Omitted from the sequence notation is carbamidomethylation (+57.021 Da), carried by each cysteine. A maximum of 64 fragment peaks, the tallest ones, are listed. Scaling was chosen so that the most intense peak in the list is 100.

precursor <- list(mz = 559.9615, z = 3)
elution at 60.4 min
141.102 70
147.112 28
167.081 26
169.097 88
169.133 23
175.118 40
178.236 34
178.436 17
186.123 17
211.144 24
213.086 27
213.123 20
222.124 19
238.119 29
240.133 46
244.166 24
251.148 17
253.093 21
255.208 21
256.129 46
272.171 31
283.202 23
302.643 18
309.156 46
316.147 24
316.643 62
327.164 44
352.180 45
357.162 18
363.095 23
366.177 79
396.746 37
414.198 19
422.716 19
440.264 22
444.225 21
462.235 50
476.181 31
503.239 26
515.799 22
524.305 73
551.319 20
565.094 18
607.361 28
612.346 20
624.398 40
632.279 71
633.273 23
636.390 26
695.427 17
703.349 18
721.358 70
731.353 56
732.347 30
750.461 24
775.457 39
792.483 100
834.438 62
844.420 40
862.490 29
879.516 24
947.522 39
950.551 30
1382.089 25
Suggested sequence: DHLHEVLLCSDLVK
Posterior probability: 99%
Competing matches: nothing close
Modifications: only the fixed ones
Intensity explained: 29%
Bond coverage: 8 of 13
Source protein: MICOS complex subunit Mic25 (Chchd6, Q91VN4)
Residues whose order the peaks leave open: D1-H2, C9-V13
What each peak is:
141.102 70 [n/a]
147.112 28 [y1]
167.081 26 [n/a]
169.097 88 [n/a]
169.133 23 [n/a]
175.118 40 [n/a]
178.236 34 [n/a]
178.436 17 [n/a]
186.123 17 [n/a]
211.144 24 [n/a]
213.086 27 [n/a]
213.123 20 [n/a]
222.124 19 [n/a]
238.119 29 [n/a]
240.133 46 [n/a]
244.166 24 [n/a]
251.148 17 [n/a]
253.093 21 [b2]
255.208 21 [n/a]
256.129 46 [n/a]
272.171 31 [n/a]
283.202 23 [n/a]
302.643 18 [n/a]
309.156 46 [n/a]
316.147 24 [n/a]
316.643 62 [b5^2+]
327.164 44 [n/a]
352.180 45 [y6-H2O^2+]
357.162 18 [n/a]
363.095 23 [int. CSD]
366.177 79 [b3]
396.746 37 [n/a]
414.198 19 [n/a]
422.716 19 [b7^2+]
440.264 22 [n/a]
444.225 21 [n/a]
462.235 50 [n/a]
476.181 31 [int. LCSD]
503.239 26 [b4]
515.799 22 [n/a]
524.305 73 [n/a]
551.319 20 [n/a]
565.094 18 [n/a]
607.361 28 [n/a]
612.346 20 [n/a]
624.398 40 [n/a]
632.279 71 [b5]
633.273 23 [n/a]
636.390 26 [n/a]
695.427 17 [n/a]
703.349 18 [y6-H2O]
721.358 70 [y6]
731.353 56 [b6]
732.347 30 [n/a]
750.461 24 [n/a]
775.457 39 [n/a]
792.483 100 [n/a]
834.438 62 [y7]
844.420 40 [n/a]
862.490 29 [n/a]
879.516 24 [n/a]
947.522 39 [y8]
950.551 30 [n/a]
1382.089 25 [n/a]

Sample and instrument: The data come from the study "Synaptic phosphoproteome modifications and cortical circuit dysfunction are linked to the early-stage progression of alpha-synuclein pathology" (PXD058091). Sample species: Mus musculus. Recorded for this sample: strain: C57; material: sensorimotor cortex homogenate; treatment: alpha-synuclein preformed fibrils; time: 3 months post-injection; extract: phosphopeptide enrichment (PolyMAC). Digestion enzyme: trypsin. How were the spectra acquired? On Orbitrap Fusion Lumos, using HCD.